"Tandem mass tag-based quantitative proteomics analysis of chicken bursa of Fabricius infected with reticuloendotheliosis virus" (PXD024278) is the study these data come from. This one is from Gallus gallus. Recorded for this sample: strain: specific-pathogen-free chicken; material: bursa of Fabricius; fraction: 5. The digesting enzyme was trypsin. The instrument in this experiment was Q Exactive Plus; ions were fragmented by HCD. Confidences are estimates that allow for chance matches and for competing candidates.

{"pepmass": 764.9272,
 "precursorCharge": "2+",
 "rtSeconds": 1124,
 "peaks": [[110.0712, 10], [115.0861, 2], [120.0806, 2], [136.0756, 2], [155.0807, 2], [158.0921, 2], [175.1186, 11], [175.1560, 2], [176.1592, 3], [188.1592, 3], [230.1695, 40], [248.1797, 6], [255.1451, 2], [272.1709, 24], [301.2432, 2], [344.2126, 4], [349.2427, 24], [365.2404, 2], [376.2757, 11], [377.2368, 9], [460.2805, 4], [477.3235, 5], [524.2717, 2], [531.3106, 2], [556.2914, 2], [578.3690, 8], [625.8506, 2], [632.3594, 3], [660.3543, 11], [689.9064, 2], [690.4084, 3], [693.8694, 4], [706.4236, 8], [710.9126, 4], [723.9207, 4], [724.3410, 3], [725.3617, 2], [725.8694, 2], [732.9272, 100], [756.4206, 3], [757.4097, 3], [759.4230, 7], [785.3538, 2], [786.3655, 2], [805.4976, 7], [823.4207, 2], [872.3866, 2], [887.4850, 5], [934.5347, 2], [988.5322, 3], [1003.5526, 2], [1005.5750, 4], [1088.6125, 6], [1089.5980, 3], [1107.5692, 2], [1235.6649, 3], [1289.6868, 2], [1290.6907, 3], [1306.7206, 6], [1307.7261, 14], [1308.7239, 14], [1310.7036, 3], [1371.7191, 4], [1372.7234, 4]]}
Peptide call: (tmt)-FM(ox)AEVQTTK(tmt) [secure, 99%]
Theoretical neutral mass: 1527.8373 Da; Precursor mass error: +1.7 ppm; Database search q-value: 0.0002; Protein: Signal transducer and activator of transcription (STAT6, A0A8V1A4W2); Species: Gallus gallus; Neutral mass: 1527.840 Da
Fragment assignments:
376.2757 → y1
477.3235 → y2
578.3690 → y3
706.4236 → y4
805.4976 → y5
934.5347 → y6
1005.5750 → y7
377.2368 → b1
524.2717 → b2
724.3410 → b4
823.4207 → b5
988.5322 → y7-NH3
1088.6125 → y8-CH4SO
531.3106 → b3-CH4SO
660.3543 → b4-CH4SO
759.4230 → b5-CH4SO
887.4850 → b6-CH4SO
349.2427 → a1
732.9272 → precursor-CH4SO++
756.4206 → precursor-NH3++
120.0806 → imm. F
230.1695 → tag ion